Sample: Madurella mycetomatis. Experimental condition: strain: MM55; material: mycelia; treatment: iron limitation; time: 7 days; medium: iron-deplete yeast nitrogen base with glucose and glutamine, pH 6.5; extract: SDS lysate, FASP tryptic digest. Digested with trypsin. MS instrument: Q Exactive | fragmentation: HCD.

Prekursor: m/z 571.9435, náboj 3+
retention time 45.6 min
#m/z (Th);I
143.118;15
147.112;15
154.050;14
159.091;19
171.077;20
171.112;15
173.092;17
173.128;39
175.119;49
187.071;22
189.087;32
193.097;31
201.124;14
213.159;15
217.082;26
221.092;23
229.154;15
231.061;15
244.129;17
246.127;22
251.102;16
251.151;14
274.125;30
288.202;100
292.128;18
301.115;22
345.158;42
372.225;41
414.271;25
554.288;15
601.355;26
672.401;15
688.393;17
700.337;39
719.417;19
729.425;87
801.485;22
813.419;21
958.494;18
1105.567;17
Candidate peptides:
- SEGYAVDWSPLHPAGK (confidence 0.90)
Modifications: none
Elemental formula: C78H112N20O24
Matched intensity: 16%
Cleavages seen: 5 of 15
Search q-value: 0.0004
Source protein: Ribosome assembly protein rrb1 (MMYC01_200429, A0A175WHD9)
Location: 259-274
Organism: Madurella mycetomatis
Observed mass: 1712.809 Da
Annotated peaks: 147.112 -> y1 +K, 372.225 -> y4 +PAG, 719.417 -> y7 +PLH, 554.288 -> y10++ +DWS, 217.082 -> b2 +SE, 189.087 -> a2, 159.091 -> imm W